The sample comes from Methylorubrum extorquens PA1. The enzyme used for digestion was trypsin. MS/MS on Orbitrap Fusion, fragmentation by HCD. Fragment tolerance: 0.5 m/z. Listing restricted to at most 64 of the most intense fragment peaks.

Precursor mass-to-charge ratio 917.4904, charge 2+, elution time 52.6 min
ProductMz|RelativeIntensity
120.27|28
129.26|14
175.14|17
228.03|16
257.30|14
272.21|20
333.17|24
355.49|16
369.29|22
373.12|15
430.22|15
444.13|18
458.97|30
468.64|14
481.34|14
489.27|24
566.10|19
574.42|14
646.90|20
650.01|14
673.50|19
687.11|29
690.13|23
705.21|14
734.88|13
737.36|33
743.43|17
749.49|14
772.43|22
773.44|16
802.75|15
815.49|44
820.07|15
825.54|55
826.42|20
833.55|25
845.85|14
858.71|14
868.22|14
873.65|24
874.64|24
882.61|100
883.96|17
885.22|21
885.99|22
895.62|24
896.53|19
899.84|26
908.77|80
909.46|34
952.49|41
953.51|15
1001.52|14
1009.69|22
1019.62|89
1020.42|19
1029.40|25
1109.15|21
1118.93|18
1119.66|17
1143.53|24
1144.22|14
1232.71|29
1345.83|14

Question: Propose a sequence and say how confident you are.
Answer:
  FGGVQLNVHGPGQIGTPR | high, 99%

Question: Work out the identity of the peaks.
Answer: y1 175.14 | y2 272.21 | a4 333.17 | y4 430.22 | b5 489.27 | a6 574.42 | y13++ 673.50 | y14++ 737.36 | b8 815.49 | y8 825.54 | y8 iso1 826.42 | y9 882.61 | precursor-H2O++ 908.77 | precursor-NH3++ 909.46 | b9 952.49 | b9 iso1 953.51 | b10 1009.69 | y10 1019.62 | y10 iso1 1020.42 | y12 1232.71 | y13 1345.83